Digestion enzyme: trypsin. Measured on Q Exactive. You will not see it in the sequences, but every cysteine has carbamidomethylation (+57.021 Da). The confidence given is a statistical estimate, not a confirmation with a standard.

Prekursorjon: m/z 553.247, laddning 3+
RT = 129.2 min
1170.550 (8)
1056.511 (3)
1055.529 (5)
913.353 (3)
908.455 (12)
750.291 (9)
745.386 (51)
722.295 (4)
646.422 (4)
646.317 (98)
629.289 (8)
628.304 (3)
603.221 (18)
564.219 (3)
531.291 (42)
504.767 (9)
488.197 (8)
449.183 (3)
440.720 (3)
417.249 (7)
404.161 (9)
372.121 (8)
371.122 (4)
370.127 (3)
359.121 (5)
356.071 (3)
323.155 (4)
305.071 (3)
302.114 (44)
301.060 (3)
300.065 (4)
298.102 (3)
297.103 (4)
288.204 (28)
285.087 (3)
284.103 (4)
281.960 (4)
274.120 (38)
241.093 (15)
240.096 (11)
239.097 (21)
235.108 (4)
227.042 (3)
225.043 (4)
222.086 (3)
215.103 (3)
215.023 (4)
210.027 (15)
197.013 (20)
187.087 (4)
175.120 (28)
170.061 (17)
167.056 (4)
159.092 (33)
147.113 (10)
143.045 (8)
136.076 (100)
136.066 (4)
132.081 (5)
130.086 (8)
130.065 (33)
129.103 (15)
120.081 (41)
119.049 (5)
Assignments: 175.120 (y1 +R) | 288.204 (y2 +I) | 417.249 (y3 +E) | 531.291 (y4 +N) | 646.317 (y5 +D) | 745.386 (y6 +V) | 908.455 (y7 +Y) | 1055.529 (y8 +F) | 1170.550 (y9 +D) | 302.114 (b2 +DW) | 488.197 (b3 +W) | 603.221 (b4 +D) | 750.291 (b5 +F) | 913.353 (b6 +Y) | 628.304 (y5-H2O) | 629.289 (y5-NH3) | 284.103 (b2-H2O) | 274.120 (a2) | 722.295 (a5) | 215.103 (internal VD) | 359.121 (internal DNE) | 449.183 (internal WDF) | 120.081 (immonium F) | 136.076 (immonium Y) | 159.092 (immonium W)
Putative peptide: DWWDFYVDNEIR (firm)
Formula: C78H100N18O23
Calculated mass: 1656.7209 Da
Intensity explained: 68%
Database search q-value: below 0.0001